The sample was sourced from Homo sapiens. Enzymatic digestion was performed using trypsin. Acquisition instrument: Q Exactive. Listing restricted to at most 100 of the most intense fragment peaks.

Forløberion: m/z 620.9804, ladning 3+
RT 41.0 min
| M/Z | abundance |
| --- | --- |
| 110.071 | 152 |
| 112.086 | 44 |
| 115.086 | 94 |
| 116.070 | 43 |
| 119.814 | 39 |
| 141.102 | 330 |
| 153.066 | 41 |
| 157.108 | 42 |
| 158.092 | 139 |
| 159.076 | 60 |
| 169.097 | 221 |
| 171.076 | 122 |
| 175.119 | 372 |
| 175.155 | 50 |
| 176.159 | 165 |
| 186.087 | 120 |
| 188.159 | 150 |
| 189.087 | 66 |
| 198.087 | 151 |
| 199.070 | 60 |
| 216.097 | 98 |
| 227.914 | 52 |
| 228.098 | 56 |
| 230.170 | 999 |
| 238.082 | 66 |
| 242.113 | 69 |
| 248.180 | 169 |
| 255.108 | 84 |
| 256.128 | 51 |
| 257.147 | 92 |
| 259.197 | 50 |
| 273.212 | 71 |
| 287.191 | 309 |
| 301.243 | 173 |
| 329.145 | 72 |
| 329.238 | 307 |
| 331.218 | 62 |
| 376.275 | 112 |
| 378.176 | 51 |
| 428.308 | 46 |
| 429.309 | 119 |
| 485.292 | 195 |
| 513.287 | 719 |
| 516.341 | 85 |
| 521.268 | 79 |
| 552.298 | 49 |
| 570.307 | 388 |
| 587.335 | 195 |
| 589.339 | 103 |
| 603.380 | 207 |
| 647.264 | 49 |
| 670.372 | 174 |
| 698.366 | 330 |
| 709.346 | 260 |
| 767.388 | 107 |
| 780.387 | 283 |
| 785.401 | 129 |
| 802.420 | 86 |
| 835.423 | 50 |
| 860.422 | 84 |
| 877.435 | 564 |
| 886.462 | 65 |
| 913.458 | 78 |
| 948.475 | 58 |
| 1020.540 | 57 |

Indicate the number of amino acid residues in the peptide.
Number of residues: 17.

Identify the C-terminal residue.
Residue: arginine (R).

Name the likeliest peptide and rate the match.
(tmt)-GPEGQSQAPASTSASTR (99%)

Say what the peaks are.
112.086 imm R-NH3, 141.102 int AP-CO, 157.108 y1-H2O, 158.092 y1-NH3, 159.076 int AS, 169.097 int AP, 171.076 int ST-H2O, 175.119 y1, 186.087 int GQ, 189.087 int ST, 198.087 int QS-H2O, 216.097 int QS, 230.170 tag ion, 256.128 int PAS, 259.197 a1, 287.191 b1, 485.292 a3, 513.287 b3, 521.268 y5, 552.298 b4-H2O, 570.307 b4, 670.372 a5, 698.366 b5, 709.346 y7, 767.388 b6-H2O, 780.387 y8, 785.401 b6, 877.435 y9, 913.458 b7, 948.475 y10

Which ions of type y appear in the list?
y1, y5, y7, y8, y9 and y10.

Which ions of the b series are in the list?
b1, b3, b4, b5, b6 and b7.

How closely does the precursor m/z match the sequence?
The theoretical value, m/z 620.9798, yields a relative error of +0.9 ppm.

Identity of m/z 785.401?
m/z 785.401 is b6: the first 6 residues (GPEGQS), charge 1+.